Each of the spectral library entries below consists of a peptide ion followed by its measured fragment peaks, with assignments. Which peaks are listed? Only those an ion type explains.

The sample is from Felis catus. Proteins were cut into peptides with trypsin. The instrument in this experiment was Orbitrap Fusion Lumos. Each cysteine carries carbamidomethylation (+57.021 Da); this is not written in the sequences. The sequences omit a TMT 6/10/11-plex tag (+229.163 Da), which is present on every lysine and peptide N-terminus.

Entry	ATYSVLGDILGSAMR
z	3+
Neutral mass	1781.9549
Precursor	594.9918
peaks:
MZ: 634.335, h: 100, id: y6
MZ: 521.250, h: 82, id: y5
MZ: 751.418, h: 81, id: b5
MZ: 1036.550, h: 73, id: b8
MZ: 652.350, h: 64, id: b4
MZ: 919.466, h: 49, id: y9
MZ: 747.417, h: 19, id: y7
MZ: 733.408, h: 18, id: b5-H2O
MZ: 286.139, h: 16, id: int. LGD
MZ: 565.318, h: 15, id: b3
MZ: 862.443, h: 14, id: y8
MZ: 723.423, h: 14, id: a5
MZ: 175.118, h: 12, id: y1
MZ: 1032.549, h: 11, id: y10
MZ: 864.502, h: 11, id: b6
MZ: 464.228, h: 9, id: y4
MZ: 402.255, h: 8, id: b2
MZ: 289.133, h: 8, id: y2-NH3
MZ: 317.673, h: 7, id: y6^2
MZ: 301.207, h: 5, id: b1
MZ: 1149.633, h: 5, id: b9
MZ: 921.524, h: 4, id: b7
MZ: 377.196, h: 4, id: y3
MZ: 624.356, h: 4, id: a4
MZ: 230.170, h: 4, id: tag ion
MZ: 360.169, h: 4, id: y3-NH3
MZ: 503.239, h: 4, id: y5-H2O
MZ: 537.323, h: 4, id: a3
MZ: 306.159, h: 3, id: y2
MZ: 504.224, h: 3, id: y5-NH3
MZ: 371.229, h: 3, id: int. ILGS
Posterior probability: 0.99

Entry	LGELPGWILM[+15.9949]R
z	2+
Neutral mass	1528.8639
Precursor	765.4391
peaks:
MZ: 733.440, h: 100, id: prec-CH4SO^2
MZ: 230.170, h: 17, id: tag ion
MZ: 642.402, h: 10, id: b4
MZ: 1123.627, h: 10, id: y10-CH4SO
MZ: 824.475, h: 9, id: y7-CH4SO
MZ: 529.318, h: 8, id: b3
MZ: 982.554, h: 6, id: b7
MZ: 175.119, h: 6, id: y1
MZ: 796.476, h: 6, id: b6
MZ: 937.561, h: 5, id: y8-CH4SO
MZ: 1095.637, h: 5, id: b8
MZ: 954.561, h: 4, id: a7
MZ: 343.255, h: 4, id: b1
MZ: 159.091, h: 4, id: W immonium
MZ: 1208.724, h: 3, id: b9
Posterior probability: 0.99